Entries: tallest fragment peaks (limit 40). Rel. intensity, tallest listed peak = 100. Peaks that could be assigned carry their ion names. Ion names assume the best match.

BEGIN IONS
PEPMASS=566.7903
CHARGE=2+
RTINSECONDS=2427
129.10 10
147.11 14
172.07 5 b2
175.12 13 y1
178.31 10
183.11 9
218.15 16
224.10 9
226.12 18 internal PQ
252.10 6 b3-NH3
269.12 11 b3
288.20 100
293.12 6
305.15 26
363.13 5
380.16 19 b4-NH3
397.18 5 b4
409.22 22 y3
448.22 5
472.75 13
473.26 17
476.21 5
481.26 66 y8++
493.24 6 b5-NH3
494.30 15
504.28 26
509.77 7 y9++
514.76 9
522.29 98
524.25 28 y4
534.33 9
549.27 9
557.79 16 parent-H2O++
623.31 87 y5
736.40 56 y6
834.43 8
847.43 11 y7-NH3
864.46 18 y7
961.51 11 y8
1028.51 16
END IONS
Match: NGPQIVDYAR (near certain, 99%)
Elemental formula: C49H77N15O16
Intensity explained: 48%
Bond coverage: 8 of 9
Measured neutral mass: 1131.566 Da
Order not shown by the fragments: Y8-A9

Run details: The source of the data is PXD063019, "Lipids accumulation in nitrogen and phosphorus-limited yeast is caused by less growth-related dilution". The study's record names Yarrowia lipolytica and Rhodotorula toruloides. Conditions of this sample: strain: IFO0880; material: cells; method: label-free data-dependent acquisition, Orbitrap Fusion Lumos. The sample was digested using trypsin. Peptide fragmentation: HCD.